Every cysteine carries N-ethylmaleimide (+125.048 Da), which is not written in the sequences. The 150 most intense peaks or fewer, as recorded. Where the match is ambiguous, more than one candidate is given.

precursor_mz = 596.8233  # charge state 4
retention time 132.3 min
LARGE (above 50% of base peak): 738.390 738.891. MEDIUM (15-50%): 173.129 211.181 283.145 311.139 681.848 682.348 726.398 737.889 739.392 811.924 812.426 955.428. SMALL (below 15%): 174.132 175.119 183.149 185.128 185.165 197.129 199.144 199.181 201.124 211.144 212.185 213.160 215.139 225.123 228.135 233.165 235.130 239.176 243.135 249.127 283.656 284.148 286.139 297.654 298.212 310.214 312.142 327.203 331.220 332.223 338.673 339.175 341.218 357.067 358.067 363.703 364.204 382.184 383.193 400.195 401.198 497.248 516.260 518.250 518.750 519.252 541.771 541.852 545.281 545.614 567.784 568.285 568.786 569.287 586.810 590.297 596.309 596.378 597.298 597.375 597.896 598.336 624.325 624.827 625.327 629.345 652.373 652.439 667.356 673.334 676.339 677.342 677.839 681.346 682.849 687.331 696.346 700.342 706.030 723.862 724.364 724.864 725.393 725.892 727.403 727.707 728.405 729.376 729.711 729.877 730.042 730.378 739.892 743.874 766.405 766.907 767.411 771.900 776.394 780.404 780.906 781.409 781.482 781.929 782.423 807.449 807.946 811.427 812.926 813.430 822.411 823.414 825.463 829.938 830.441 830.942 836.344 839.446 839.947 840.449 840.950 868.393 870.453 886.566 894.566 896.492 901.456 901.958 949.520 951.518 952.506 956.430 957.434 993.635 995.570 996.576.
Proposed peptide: ERNPPIDLM[Oxidation]IGHGIVPICIR, 99%
Mods: oxidation on M9; Chemical formula: C105H174N30O29S2; Calculated monoisotopic mass: 2383.2504 Da; Error: +5.7 ppm; Cleavages seen: 14 of 19; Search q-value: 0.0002; From protein: Importin subunit alpha (Pen, P52295); Residues: 100-119; Stretches of unproven order: E1-N3, I10-H12, C18-I19
Peaks accounted for: 726.398 y5+, 400.195 b3+, 780.404 b14++, 363.703 y5++, 781.409 b14++ 13C2, 727.403 y5+ 13C, 839.446 y14++, 723.862 b13++, 780.906 b14++ 13C, 822.411 b7+, 839.947 y14++ 13C, 516.260 y3+, 724.364 b13++ 13C, 175.119 y1+, 629.345 y4+, 829.938 b15++, 830.441 b15++ 13C, 782.423 y13++ 13C, 249.127 b4++, 297.654 b5++, 364.204 y5++ 13C, 840.449 y14++ 13C2, 781.929 y13++, 725.892 y12++ 13C, 725.393 y12++, 995.570 y8+, 823.414 b7+ 13C, 497.248 b4+, 724.864 b13++ 13C2, 807.946 y14-CH4SO++ 13C, 401.198 b3+ 13C, 728.405 y5+ 13C2, 807.449 y14-CH4SO++, 310.214 IVP internal, 541.771 b9++, 830.942 b15++ 13C2, 996.576 y8+ 13C, 825.463 y6+, 382.184 b3-H2O+, 840.950 y14++ 13C3

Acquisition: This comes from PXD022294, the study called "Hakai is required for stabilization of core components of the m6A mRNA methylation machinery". Sample organism: Drosophila melanogaster. Experimental condition: strain: S2R+; material: cells; silac mix: Hakai knockdown (heavy) vs lacZ control knockdown (light), forward. Proteolytic enzyme: trypsin. The mass spectrometer used was Q Exactive Plus, with HCD as the fragmentation method.